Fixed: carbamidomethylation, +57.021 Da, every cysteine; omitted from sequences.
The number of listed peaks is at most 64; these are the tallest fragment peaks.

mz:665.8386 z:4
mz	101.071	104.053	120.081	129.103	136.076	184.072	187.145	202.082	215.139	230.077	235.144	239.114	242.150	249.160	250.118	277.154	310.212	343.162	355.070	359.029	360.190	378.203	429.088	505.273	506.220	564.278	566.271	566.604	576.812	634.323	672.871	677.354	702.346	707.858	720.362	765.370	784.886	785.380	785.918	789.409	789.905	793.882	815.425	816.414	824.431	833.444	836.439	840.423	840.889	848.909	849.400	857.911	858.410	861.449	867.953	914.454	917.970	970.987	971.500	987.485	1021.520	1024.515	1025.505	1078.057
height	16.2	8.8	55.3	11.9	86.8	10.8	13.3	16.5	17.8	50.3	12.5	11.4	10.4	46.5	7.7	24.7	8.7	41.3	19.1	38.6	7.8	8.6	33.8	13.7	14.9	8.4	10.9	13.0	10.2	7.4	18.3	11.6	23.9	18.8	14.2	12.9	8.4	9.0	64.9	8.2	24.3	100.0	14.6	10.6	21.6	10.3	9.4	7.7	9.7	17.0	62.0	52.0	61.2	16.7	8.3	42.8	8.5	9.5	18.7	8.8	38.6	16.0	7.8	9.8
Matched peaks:
mz,ion
861.449,y7
1024.515,y8 +Y
576.812,y9²⁺ +K
634.323,y10²⁺ +D
707.858,y11²⁺ +F
765.370,y12²⁺ +D
793.882,y13²⁺ +G
857.911,y14²⁺ +Q
914.454,y15²⁺ +L
970.987,y16²⁺ +L
1078.057,y18²⁺ +IT
230.077,b2 +ND
343.162,b3 +I
506.220,b4 +Y
720.362,b6 +IT
833.444,b7 +L
1021.520,b17²⁺
784.886,y13-H2O²⁺
785.380,y13-NH3²⁺
848.909,y14-H2O²⁺
849.400,y14-NH3²⁺
702.346,b6-H2O
815.425,b7-H2O
816.414,b7-NH3
202.082,a2
187.145,internal IT-CO
215.139,internal IT
242.150,internal LQ
249.160,internal IY-CO
277.154,internal IY
360.190,internal YIT-H2O
378.203,internal YIT
101.071,imm. Q
120.081,imm. F
136.076,imm. Y
858.410,y14²⁺ 13C
Leading candidate: NDIYITLLQGDFDKYNKTTQRN
Reliability: confident, 99%
Other possibilities: none
PTMs: none; Intensity explained: 69%; Backbone bonds with an ion: 14 of 21; Protein match: Dedicator of cytokinesis protein 2 (DOCK2, Q92608); Protein positions: 424-445; Observed mass: 2659.325 Da; Order taken from the database: N1-D2, I5-T6, N16-K17, T18-N22

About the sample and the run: Sampled organism(s): Homo sapiens. Experimental condition: strain: Jurkat; extract: K-GG peptide immunoprecipitation; method: SILAC triple labelling (light/medium/heavy), basic reversed-phase fractionation; fraction: basic reversed-phase fraction 8. The experiment used HCD for fragmentation.